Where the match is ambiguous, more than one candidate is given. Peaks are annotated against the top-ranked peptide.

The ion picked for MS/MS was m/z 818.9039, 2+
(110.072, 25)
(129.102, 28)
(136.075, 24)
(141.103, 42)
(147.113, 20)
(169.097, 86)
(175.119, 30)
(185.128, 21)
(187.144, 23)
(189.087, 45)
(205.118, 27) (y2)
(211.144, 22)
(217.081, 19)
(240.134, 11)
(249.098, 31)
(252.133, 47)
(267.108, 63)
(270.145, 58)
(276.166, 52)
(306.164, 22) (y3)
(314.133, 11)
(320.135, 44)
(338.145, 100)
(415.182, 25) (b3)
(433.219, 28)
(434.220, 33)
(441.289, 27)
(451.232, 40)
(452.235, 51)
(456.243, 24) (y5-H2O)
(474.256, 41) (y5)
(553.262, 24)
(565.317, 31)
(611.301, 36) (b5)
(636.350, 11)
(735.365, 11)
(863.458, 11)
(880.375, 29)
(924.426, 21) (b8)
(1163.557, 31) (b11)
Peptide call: (+42.01)-KEDPVPSEPAAPATSV (confidence 25%)

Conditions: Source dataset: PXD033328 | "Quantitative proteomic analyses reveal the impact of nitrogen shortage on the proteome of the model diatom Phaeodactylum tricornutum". Organism: Phaeodactylum tricornutum. Sample details: strain: Pt1 CCMP2561; material: cells; time: 7 days. Digested with trypsin. Instrument used: Q Exactive HF. Fragmentation used: HCD.